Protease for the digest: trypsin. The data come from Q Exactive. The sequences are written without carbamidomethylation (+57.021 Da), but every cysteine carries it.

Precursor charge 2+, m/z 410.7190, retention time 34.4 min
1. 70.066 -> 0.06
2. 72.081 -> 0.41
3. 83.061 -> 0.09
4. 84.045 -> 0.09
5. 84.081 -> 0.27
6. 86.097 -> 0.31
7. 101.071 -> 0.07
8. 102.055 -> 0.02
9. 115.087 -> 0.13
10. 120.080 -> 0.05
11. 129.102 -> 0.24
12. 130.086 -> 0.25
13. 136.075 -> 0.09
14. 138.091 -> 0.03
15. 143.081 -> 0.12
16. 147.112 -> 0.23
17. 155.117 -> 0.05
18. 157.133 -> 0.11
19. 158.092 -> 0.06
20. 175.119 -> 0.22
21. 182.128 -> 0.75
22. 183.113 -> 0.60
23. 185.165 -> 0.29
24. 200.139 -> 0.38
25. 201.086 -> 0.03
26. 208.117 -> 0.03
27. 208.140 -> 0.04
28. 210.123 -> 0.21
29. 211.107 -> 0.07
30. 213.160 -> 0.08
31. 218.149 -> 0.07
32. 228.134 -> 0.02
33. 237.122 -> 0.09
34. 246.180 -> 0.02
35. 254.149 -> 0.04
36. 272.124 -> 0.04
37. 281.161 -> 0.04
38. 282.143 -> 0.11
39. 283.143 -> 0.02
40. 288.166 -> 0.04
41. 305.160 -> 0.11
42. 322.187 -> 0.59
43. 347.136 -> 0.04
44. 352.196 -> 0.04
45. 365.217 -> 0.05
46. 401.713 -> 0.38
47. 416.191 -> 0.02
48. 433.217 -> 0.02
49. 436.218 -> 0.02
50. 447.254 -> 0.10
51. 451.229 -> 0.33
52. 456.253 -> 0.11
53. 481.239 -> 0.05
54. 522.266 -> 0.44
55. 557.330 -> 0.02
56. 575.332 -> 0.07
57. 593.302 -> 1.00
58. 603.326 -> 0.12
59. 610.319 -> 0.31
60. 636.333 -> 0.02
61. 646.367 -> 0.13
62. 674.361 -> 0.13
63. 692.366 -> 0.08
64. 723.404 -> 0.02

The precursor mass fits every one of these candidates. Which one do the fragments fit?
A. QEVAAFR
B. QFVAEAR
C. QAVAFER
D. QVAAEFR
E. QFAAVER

D, QVAAEFR.

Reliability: almost certain, 99%
Interpreted peaks:
175.119  y1
322.187  y2
451.229  y3
522.266  y4
593.302  y5
692.366  y6
228.134  b2
158.092  y1-NH3
305.160  y2-NH3
433.217  y3-H2O
674.361  y6-H2O
210.123  b2-H2O
211.107  b2-NH3
281.161  b3-H2O
282.143  b3-NH3
352.196  b4-H2O
481.239  b5-H2O
101.071  a1
200.139  a2
401.713  precursor-H2O²⁺
115.087  int. AA-CO
143.081  int. AA
201.086  int. AE
272.124  int. AAE
72.081  imm. V
84.045  imm. E-H2O
102.055  imm. E
120.080  imm. F